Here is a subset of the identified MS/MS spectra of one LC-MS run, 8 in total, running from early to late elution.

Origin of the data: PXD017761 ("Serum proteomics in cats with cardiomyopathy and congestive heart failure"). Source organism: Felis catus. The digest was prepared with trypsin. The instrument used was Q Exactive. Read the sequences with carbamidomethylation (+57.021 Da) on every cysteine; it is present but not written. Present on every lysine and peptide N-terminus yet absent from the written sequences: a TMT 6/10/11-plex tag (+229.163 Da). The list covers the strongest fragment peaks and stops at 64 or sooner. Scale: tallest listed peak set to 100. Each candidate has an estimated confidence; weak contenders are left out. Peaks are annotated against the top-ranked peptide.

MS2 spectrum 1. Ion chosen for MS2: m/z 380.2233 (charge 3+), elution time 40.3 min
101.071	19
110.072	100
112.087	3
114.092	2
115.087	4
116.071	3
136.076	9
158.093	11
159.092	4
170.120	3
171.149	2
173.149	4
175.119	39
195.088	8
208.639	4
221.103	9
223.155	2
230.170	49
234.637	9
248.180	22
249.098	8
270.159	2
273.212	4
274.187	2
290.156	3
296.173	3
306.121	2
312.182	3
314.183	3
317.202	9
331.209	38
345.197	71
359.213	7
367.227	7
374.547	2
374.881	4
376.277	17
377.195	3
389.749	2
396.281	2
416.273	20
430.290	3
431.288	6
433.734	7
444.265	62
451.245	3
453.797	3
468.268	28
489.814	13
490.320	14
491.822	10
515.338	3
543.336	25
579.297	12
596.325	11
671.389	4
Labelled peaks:
110.07	Imm-H
345.20	b1
444.27	b2
230.17	intact tag
175.12	y1
331.21	y3
468.27	y4
543.34	b3
416.27	a2
101.07	Imm-Q
579.30	y5-NH3
158.09	y1-NH3
596.33	y5
234.64	y4²⁺
317.20	a1
195.09	internal HG
671.39	b4
290.16	y5-NH3²⁺
515.34	a3
314.18	y3-NH3
451.25	y4-NH3
112.09	Imm-R-NH3
374.55	prec-NH3³⁺
274.19	y2
Best hit: DVVQHGVR
Confidence: 0.99
Competing matches: none close
Modifications: only the fixed ones
Chemical formula: C46[13C]4H84N15[15N]O14
Calculated mass: 1137.6457 Da
Explained intensity: 74%
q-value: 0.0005
Observed mass: 1137.648 Da
Residues the ladder does not order: none

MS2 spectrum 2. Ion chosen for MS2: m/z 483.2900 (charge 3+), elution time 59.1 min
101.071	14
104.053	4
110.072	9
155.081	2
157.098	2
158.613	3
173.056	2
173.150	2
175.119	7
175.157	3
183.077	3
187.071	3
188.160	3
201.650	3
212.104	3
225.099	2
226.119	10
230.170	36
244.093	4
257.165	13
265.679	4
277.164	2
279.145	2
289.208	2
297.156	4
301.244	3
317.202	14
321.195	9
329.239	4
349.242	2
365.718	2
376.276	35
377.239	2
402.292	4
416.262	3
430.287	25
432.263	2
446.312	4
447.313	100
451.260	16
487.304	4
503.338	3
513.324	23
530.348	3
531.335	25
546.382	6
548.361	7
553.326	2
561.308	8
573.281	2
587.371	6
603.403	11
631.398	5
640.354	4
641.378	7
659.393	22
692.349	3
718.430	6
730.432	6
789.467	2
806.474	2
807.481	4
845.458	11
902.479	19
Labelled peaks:
447.31	y2
230.17	intact tag
376.28	y1
531.34	b3
430.29	b2
513.32	b3-H2O
659.39	b4
902.48	b7
317.20	b1
101.07	Imm-Q
603.40	y4
845.46	b6
641.38	b4-H2O
730.43	b5
546.38	y3
718.43	y5
631.40	a4
402.29	a2
244.09	internal ADG
503.34	a3
187.07	internal AD
789.47	y6
157.10	internal GV
173.06	internal DG
289.21	a1
Best hit: SLTQADGVAK
Confidence: 0.99
Competing matches: none close
Modifications: only the fixed ones
Chemical formula: C57[13C]8H112N14[15N]2O20
Calculated mass: 1446.8448 Da
Explained intensity: 69%
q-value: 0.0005
Observed mass: 1446.848 Da
Residues the ladder does not order: none

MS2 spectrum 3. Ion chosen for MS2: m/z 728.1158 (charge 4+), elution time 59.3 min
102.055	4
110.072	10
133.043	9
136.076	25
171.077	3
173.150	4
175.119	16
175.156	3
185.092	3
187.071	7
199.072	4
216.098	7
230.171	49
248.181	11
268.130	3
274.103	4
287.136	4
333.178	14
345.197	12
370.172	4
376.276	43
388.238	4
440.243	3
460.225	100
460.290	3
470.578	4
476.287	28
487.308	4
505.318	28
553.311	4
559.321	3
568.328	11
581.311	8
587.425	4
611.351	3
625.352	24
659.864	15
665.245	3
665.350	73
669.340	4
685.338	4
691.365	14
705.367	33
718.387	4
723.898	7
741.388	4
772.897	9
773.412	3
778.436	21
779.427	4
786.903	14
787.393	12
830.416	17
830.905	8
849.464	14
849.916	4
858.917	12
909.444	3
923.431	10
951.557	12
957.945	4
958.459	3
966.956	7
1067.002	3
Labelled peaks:
665.35	y3
230.17	intact tag
376.28	y1
705.37	b8²⁺
476.29	b4²⁺
505.32	y2
136.08	Imm-Y
625.35	b7²⁺
778.44	y4
830.42	b10²⁺
849.46	y5
786.90	b9²⁺
333.18	y3²⁺
858.92	b11²⁺
951.56	b4
568.33	b6²⁺
923.43	b12²⁺
133.04	Imm-C(cam)
216.10	internal SQ
187.07	internal GE
966.96	b13²⁺
849.92	b11-H2O²⁺
587.43	b1
669.34	y10²⁺
274.10	internal SGE
957.95	b13-H2O²⁺
487.31	y2-H2O
287.14	internal SQA
102.06	Imm-E
559.32	b6-H2O²⁺
958.46	b13-NH3²⁺
185.09	internal PS
Best hit: KYSNPSNCYSGESQAICEK
Confidence: 0.99
Competing matches: none close
Modifications: only the fixed ones
Chemical formula: C115[13C]12H200N29[15N]3O41S2
Calculated mass: 2908.4304 Da
Explained intensity: 63%
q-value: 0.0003
Observed mass: 2908.434 Da
Residues the ladder does not order: Y2-N4, P5-S6

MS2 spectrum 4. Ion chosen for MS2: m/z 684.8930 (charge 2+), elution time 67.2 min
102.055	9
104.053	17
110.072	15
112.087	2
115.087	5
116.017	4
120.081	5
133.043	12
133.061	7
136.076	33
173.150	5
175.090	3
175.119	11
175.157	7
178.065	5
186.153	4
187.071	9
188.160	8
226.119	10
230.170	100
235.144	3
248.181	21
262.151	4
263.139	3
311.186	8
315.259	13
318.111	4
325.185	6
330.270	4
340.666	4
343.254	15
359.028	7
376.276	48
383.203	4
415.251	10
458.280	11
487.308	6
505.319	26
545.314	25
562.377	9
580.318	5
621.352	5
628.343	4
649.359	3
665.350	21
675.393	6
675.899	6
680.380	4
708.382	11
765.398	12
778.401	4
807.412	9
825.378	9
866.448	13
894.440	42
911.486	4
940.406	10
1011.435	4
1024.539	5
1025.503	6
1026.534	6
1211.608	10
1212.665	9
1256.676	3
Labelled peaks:
230.17	intact tag
376.28	y1
894.44	b6
136.08	Imm-Y
343.25	b1
315.26	a1
866.45	a6
458.28	b2
562.38	y3
807.41	b5
1026.53	y7
675.90	prec-H2O²⁺
621.35	b3
Best hit: IDYADSVK
Confidence: 0.98
Competing matches: none close
Modifications: only the fixed ones
Chemical formula: C56[13C]8H103N11[15N]2O19
Calculated mass: 1367.7702 Da
Explained intensity: 44%
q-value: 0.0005
Observed mass: 1367.771 Da
Residues the ladder does not order: A4-D5

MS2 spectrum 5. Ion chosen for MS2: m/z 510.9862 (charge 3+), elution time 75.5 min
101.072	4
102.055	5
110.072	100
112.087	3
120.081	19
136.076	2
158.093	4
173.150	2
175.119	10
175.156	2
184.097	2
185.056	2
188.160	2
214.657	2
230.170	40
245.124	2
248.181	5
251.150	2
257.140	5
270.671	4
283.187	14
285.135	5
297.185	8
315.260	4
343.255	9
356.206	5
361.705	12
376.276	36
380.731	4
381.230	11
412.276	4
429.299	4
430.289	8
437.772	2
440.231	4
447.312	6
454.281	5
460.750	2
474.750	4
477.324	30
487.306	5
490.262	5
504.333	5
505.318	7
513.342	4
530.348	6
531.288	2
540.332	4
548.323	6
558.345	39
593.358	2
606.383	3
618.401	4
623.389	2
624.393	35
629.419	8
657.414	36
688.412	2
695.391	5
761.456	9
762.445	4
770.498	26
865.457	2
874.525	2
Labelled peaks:
110.07	Imm-H
230.17	intact tag
558.35	b3
657.41	b4
376.28	y1
624.39	y3
477.32	y2
770.50	b5
120.08	Imm-F
381.23	y4²⁺
343.26	b1
761.46	y4
629.42	a4
430.29	b2
530.35	a3
285.14	internal HF
487.31	y6²⁺
454.28	b6²⁺
257.14	internal HF-CO
540.33	b3-H2O
412.28	b2-H2O
315.26	a1
101.07	Imm-Q
606.38	y3-H2O
251.15	internal LH
437.77	y5²⁺
Best hit: ISQVLHFTK
Confidence: 0.99
Competing matches: none close
Modifications: only the fixed ones
Chemical formula: C66[13C]8H121N15[15N]2O17
Calculated mass: 1529.9335 Da
Explained intensity: 74%
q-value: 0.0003
Observed mass: 1529.937 Da
Residues the ladder does not order: none

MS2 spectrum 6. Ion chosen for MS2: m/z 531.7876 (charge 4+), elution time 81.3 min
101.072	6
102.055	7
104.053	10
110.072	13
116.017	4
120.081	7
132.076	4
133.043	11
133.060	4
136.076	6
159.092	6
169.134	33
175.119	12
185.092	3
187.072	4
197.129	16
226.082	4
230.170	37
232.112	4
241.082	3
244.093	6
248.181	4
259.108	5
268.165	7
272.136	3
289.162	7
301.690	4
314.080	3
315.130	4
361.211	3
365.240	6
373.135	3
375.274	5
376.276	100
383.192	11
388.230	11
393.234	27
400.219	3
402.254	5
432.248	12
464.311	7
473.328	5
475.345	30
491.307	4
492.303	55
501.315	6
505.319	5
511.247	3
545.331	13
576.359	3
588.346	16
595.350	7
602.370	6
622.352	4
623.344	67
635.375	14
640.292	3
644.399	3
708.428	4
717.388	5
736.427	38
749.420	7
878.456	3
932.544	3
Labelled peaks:
376.28	y1
623.34	b3
492.30	b2
736.43	b4
230.17	intact tag
169.13	internal PV-CO
475.35	y2
393.23	b1
197.13	internal PV
635.38	y3
383.19	internal PVAD
133.04	Imm-C(cam)
104.05	Imm-M
268.17	internal PVA
464.31	a2
595.35	a3
102.06	Imm-E
749.42	y4
365.24	a1
136.08	Imm-Y
101.07	Imm-Q
244.09	internal DQ
315.13	internal ADQ
187.07	internal AD
708.43	a4
878.46	y5
373.14	internal DQE
640.29	internal PVADQE
932.54	b6
Best hit: YVMLPVADQENCVK
Confidence: 0.99
Competing matches: none close
Modifications: only the fixed ones
Chemical formula: C88[13C]8H156N20[15N]2O27S2
Calculated mass: 2123.1161 Da
Explained intensity: 72%
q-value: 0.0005
Observed mass: 2123.121 Da
Residues the ladder does not order: P5-V6, A7-Q9

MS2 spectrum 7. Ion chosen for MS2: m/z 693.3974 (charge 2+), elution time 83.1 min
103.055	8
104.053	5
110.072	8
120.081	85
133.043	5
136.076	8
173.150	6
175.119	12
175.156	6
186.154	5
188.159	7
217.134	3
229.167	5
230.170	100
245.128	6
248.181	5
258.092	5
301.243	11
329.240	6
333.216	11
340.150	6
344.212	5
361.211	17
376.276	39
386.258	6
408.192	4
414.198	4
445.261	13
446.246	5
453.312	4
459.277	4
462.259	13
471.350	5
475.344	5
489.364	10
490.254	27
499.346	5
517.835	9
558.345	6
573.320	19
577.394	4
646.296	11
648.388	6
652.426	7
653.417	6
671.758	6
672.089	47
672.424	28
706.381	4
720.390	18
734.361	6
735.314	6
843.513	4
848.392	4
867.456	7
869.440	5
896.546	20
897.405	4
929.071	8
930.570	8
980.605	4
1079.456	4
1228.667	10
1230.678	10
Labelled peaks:
230.17	intact tag
120.08	Imm-F
376.28	y1
490.25	b2
896.55	y5
361.21	b1
462.26	a2
333.22	a1
489.36	y2
136.08	Imm-Y
652.43	y3
471.35	y2-H2O
104.05	Imm-M
408.19	internal PFY
Best hit: MEPFYLK
Confidence: 0.99
Competing matches: none close
Modifications: only the fixed ones
Chemical formula: C61[13C]8H106N10[15N]2O15S
Calculated mass: 1384.7830 Da
Explained intensity: 47%
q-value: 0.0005
Observed mass: 1384.780 Da
Residues the ladder does not order: P3-F4

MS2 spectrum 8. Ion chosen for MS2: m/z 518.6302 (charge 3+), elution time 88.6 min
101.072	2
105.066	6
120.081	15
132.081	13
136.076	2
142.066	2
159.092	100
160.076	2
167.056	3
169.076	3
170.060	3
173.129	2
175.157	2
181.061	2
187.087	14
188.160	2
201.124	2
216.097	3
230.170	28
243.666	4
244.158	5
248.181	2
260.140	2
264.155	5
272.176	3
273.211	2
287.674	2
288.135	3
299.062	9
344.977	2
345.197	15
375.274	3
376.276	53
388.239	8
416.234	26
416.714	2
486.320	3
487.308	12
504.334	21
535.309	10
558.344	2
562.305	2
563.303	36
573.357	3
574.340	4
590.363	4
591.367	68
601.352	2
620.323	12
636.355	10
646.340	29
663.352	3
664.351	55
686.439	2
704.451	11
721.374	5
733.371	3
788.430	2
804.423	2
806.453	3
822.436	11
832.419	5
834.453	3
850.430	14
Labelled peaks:
159.09	Imm-W
591.37	y3
664.35	b4
376.28	y1
563.30	b3
646.34	b4-H2O
230.17	intact tag
416.23	b2
504.33	y2
345.20	b1
120.08	Imm-F
850.43	b5
487.31	y2-NH3
822.44	a5
704.45	y4
535.31	a3
636.36	a4
388.24	a2
244.16	y2-NH3²⁺
832.42	b5-H2O
574.34	y3-NH3
573.36	y3-H2O
216.10	internal SQ
288.14	internal TW
686.44	y4-H2O
101.07	Imm-Q
287.67	y3-NH3²⁺
201.12	internal LS
173.13	internal LS-CO
260.14	internal TW-CO
Best hit: DAFTWLSQK
Confidence: 0.99
Competing matches: none close
Modifications: only the fixed ones
Chemical formula: C67[13C]8H114N14[15N]2O19
Calculated mass: 1552.8655 Da
Explained intensity: 81%
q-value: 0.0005
Observed mass: 1552.869 Da
Residues the ladder does not order: none